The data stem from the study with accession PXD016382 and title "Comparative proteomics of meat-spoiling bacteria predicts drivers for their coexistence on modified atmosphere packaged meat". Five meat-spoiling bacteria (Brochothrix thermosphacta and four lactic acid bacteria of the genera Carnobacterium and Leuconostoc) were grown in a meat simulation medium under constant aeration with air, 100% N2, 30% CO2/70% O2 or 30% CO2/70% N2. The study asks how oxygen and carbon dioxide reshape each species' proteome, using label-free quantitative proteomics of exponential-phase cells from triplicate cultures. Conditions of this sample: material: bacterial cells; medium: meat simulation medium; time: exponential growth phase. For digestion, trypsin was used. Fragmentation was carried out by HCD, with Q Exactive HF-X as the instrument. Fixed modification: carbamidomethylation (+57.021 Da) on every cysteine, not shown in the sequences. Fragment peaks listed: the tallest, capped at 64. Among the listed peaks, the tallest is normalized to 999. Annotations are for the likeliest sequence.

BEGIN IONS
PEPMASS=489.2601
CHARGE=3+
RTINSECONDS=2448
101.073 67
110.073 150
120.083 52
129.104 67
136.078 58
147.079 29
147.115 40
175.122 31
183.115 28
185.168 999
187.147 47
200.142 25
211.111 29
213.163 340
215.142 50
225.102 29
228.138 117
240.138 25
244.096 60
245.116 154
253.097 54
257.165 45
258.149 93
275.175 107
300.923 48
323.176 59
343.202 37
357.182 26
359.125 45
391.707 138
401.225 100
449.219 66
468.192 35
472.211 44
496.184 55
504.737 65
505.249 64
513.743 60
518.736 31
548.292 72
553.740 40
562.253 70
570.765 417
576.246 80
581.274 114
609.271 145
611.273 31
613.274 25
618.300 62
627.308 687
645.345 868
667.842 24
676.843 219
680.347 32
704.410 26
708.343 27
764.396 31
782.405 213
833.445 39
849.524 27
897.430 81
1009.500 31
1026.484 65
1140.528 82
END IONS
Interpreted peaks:
y2: 245.12
y4: 548.29
y5: 645.35
y5(2+): 323.18
y6: 782.41
y6(2+): 391.71
y7: 897.43
y7(2+): 449.22
y8: 1026.48
y8(2+): 513.74
y9: 1140.53
y9(2+): 570.77
y10(2+): 627.31
y11(2+): 676.84
b2: 213.16
y6-H2O: 764.40
y8-H2O(2+): 504.74
y9-NH3(2+): 562.25
y10-H2O(2+): 618.30
y11-H2O(2+): 667.84
a2: 185.17
internal IN-CO: 200.14
internal DH-CO: 225.10
internal IN: 228.14
internal NE: 244.10
internal DH: 253.10
internal INE: 357.18
internal NED: 359.13
internal INED: 472.21
internal NEDH: 496.18
Imm-H: 110.07
Imm-F: 120.08
Plausible peptides:
1) IVINEDHPFRPE (prob. 99%)
PTMs: none
Chemical formula: C66H100N18O20
Mass error: +15.2 ppm
Intensity explained: 77%
Backbone bonds with an ion: 9 of 11
Protein: 2'3' and 3'5' cyclic nucleotide monophosphates phosphodiesterase involved in biofilm formation (pdeB, A0A1D2KHD5)
Location: 255-266
Taxon: Brochothrix thermosphacta